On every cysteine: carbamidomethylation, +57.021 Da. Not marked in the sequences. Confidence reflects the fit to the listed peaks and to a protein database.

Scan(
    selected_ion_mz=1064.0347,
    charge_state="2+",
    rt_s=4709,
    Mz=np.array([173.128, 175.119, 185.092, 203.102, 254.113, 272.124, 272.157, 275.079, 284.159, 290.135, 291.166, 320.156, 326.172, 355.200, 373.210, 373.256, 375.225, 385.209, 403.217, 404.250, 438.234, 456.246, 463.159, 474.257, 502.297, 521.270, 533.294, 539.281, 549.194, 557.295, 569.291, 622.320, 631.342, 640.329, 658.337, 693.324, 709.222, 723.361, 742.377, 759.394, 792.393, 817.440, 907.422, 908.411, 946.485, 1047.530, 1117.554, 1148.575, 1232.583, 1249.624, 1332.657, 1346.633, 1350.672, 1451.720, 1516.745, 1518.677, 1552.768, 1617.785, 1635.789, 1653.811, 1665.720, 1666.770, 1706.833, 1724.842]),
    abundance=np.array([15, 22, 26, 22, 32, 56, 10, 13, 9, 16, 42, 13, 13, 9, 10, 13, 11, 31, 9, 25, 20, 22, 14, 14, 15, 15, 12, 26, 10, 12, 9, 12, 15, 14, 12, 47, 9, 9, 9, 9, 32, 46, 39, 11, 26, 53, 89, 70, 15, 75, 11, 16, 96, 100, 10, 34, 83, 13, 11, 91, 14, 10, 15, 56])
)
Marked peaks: 175.119 = y1 | 373.256 = y3 | 502.297 = y4 | 631.342 = y5 | 817.440 = y7 | 946.485 = y8 | 1047.530 = y9 | 1148.575 = y10 | 1249.624 = y11 | 1350.672 = y12 | 1451.720 = y13 | 1552.768 = y14 | 1653.811 = y15 | 1724.842 = y16 | 203.102 = b2 | 290.135 = b3 | 403.217 = b4 | 474.257 = b5 | 1332.657 = y12-H2O | 1706.833 = y16-H2O | 185.092 = b2-H2O | 272.124 = b3-H2O | 385.209 = b4-H2O | 456.246 = b5-H2O | 557.295 = b6-H2O | 658.337 = b7-H2O | 759.394 = b8-H2O | 375.225 = a4 | 373.210 = int. TSIA
Peptide: TTSIATTTTTTTESVEEVVR, probability 99%
Modifications: none | Bonds covered: 16 of 19 | Protein match: Amyloid-beta precursor protein (APP, P05067) | Protein positions: 269-288 | Organism: Homo sapiens | Order not fixed by the main ion series: S14-V15
Another precursor seems to contribute: STNCFGDNDPIDVCEIGSK/2 at m/z 1064.45, with 291.166 = y3 | 404.250 = y4 | 463.159 = b4 | 533.294 = y5 | 693.324 = y6 | 792.393 = y7 | 907.422 = y8 | 1117.554 = y10 | 1232.583 = y11 | 1518.677 = y14

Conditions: Sample: Homo sapiens. Conditions of this sample: material: retinal pigment epithelium, organelle-enriched fraction; clinical group: early AMD (Minnesota Grading System stage 2). Proteolysis was carried out with trypsin. Instrument = Orbitrap Fusion Lumos.